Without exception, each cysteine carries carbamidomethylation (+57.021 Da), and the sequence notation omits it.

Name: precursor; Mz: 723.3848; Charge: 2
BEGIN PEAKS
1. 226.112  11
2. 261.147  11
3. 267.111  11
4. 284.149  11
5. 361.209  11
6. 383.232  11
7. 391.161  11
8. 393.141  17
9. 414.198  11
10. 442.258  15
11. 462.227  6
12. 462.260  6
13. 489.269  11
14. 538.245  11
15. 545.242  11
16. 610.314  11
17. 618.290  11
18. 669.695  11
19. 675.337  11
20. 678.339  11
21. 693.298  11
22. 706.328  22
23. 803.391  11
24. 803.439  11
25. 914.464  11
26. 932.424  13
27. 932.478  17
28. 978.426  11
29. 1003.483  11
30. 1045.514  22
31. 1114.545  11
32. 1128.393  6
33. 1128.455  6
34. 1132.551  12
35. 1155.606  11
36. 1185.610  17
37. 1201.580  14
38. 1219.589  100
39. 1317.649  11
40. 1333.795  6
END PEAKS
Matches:
1) IISSIEQREENK (prob. 0.99)
Formula: C60H104N18O23
Theoretical neutral mass: 1444.7522 Da
Precursor mass error: +2.0 ppm
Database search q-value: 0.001
Residues the ladder does not order: R8-E10, N11-K12
Assigned peaks:
383.232,b4-H2O
675.337,y5
803.391,y6
932.424,y7
1045.514,y8
1114.545,y9-H2O
1132.551,y9
1185.610,b10
1201.580,y10-H2O
1219.589,y10

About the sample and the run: Sample from Oncorhynchus mykiss. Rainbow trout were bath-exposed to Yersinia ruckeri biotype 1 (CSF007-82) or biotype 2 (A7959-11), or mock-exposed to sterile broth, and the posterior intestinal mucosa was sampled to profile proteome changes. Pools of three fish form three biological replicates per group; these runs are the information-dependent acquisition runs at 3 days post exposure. Recorded for this sample: material: posterior intestinal mucosa; treatment: Yersinia ruckeri biotype 2 (A7959-11) bath exposure; time: 3 days post exposure; extract: FASP tryptic digest. Digestion: trypsin. These spectra were measured on TripleTOF 5600.